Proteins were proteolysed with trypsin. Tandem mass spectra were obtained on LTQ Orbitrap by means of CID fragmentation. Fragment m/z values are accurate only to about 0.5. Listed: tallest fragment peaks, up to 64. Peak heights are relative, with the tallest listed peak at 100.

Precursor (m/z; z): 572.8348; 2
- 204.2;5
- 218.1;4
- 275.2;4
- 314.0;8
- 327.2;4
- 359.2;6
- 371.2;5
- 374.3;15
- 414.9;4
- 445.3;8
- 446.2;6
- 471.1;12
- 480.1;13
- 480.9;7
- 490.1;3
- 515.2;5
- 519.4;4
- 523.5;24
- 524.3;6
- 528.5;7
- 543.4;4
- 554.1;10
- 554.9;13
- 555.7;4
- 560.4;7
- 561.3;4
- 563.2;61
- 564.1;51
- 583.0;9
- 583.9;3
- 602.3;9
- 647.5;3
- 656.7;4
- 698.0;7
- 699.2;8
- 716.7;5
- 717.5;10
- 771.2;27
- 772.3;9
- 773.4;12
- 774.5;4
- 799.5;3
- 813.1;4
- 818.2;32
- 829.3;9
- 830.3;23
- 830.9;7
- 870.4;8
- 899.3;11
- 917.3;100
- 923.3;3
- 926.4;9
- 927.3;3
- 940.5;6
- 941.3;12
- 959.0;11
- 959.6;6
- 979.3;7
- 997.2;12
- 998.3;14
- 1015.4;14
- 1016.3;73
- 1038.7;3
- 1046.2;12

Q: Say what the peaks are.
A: 917.3: y9, 1016.3: y10, 818.2: y8, 771.2: b7, 998.3: b10, 941.3: b9, 471.1: b9 2+ or y5-H2O, 899.3: y9-H2O, 772.3: b7 13C, 602.3: y6, 870.4: b8, 699.2: y7-H2O, 359.2: y7 2+, 923.3: b9-H2O

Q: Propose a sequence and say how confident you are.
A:
1. KVVTDLDVAGK (prob. 0.99)

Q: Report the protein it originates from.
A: Phosphoglycerate kinase (pgk, A0A2T5IN96), residues 4 to 14.

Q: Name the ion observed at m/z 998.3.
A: The ion b10 accounts for m/z 998.3: the first 10 residues (KVVTDLDVAG), charge 1+.

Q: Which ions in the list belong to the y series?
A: y6, y7, y8, y9 and y10.

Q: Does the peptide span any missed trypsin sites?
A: Missed sites: 1, after K1.